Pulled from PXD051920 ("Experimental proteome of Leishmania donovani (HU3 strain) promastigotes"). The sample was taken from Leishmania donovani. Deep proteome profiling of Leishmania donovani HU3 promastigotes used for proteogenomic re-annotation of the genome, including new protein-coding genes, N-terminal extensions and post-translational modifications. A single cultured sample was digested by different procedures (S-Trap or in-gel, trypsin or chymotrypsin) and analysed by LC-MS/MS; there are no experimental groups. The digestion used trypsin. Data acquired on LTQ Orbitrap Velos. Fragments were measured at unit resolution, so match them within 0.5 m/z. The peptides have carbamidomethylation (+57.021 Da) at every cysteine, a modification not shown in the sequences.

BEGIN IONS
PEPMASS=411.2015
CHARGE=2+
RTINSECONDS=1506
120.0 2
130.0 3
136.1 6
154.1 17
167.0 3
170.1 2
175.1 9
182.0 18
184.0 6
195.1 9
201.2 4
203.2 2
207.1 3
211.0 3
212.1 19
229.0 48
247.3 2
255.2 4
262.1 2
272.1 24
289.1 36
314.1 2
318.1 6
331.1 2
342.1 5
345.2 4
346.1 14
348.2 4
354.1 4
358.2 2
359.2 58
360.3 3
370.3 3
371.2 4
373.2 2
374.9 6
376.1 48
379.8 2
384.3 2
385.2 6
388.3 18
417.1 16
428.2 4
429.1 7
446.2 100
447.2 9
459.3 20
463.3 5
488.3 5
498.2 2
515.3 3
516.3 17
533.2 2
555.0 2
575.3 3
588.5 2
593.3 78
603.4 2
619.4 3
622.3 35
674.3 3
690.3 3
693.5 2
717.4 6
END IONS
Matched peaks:
175.1	y1
272.1	y2
359.2	y3
446.2	y4
593.3	y5
354.1	y6^2
229.0	b2
376.1	b3
463.3	b4
255.2	y2-17
342.1	y3-17
428.2	y4-18
429.1	y4-17
575.3	y5-18
690.3	y6-17
211.0	b2-18
212.1	b2-17
358.2	b3-18
533.2	b5-17
348.2	a3
120.0	Imm-F
360.3	y3+i
447.2	y4+i
Likeliest peptide: NNFSSPR - 0.99
Mods: none | Calculated monoisotopic mass: 820.3828 Da | Precursor mass error: +6.9 ppm | Intensity explained: 59% | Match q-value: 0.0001 | Stretches of unproven order: none